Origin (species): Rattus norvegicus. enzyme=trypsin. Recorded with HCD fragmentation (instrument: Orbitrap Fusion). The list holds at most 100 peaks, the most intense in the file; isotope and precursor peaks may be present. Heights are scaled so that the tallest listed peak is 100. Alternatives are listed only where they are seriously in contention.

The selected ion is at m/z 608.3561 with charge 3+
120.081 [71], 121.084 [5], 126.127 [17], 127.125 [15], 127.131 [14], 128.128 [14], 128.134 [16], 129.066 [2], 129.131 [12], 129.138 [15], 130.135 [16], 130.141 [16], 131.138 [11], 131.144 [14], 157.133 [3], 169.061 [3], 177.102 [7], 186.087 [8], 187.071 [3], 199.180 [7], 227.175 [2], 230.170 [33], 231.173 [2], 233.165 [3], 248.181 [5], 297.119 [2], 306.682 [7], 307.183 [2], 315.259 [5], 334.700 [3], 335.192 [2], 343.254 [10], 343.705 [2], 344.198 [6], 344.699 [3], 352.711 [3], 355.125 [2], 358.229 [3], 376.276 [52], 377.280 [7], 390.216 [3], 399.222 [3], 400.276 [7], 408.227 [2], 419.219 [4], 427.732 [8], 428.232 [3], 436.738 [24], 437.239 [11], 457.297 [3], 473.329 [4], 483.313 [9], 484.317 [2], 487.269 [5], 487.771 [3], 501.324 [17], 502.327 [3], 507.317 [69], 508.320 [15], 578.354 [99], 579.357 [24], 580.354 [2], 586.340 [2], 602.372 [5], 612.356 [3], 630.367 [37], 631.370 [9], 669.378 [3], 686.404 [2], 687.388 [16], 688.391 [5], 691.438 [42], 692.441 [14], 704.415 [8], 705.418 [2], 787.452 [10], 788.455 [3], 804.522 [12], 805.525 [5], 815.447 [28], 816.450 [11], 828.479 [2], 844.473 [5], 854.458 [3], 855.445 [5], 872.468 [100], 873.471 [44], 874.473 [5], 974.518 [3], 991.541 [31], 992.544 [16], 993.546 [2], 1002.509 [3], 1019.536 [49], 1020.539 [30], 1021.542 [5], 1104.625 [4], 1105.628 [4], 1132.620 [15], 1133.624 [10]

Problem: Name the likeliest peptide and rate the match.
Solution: [TMT6plex]-IGTEGQGFLIAMK[TMT6plex] 0.99

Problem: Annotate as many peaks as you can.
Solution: 872.468 (b7); 578.354 (y3); 120.081 (immonium F); 507.317 (y2); 376.276 (y1); 1019.536 (b8); 873.471 (b7 M+1); 691.438 (y4); 630.367 (b4); 230.170 (intact tag); 991.541 (a8); 1020.539 (b8 M+1); 815.447 (b6); 579.357 (y3 M+1); 126.127 (reporter ion); 501.324 (b3); 992.544 (a8 M+1); 687.388 (b5); 128.134 (reporter ion); 130.135 (reporter ion); 130.141 (reporter ion); 129.138 (reporter ion); 127.125 (reporter ion); 508.320 (y2 M+1); 1132.620 (b9); 692.441 (y4 M+1); 128.128 (reporter ion); 131.144 (reporter ion); 127.131 (reporter ion); 129.131 (reporter ion); 804.522 (y5); 131.138 (reporter ion); 816.450 (b6 M+1); 343.254 (b1); 1133.624 (b9 M+1); 787.452 (a6); 483.313 (b3-H2O); 631.370 (b4 M+1); 186.087 (internal GQ); 377.280 (y1 M+1); 400.276 (b2); 199.180 (internal LI-CO); 121.084 (immonium F M+1); 602.372 (a4); 688.391 (b5 M+1); 805.525 (y5 M+1); 844.473 (a7); 315.259 (a1); 874.473 (b7 M+2); 1021.542 (b8 M+2); 855.445 (b7-NH3); 1104.625 (a9); 473.329 (a3); 1105.628 (a9 M+1); 502.327 (b3 M+1); 854.458 (b7-H2O); 788.455 (a6 M+1); 612.356 (b4-H2O); 187.071 (internal EG); 169.061 (internal EG-H2O); 1002.509 (b8-NH3); 669.378 (b5-H2O); 227.175 (internal LI); 231.173 (intact tag M+1); 993.546 (a8 M+2); 484.317 (b3-H2O M+1)

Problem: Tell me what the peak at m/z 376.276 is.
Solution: The peak at m/z 376.276 is assigned to y1, which represents the last residue (K), charge 1+.

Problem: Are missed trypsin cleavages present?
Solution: None present.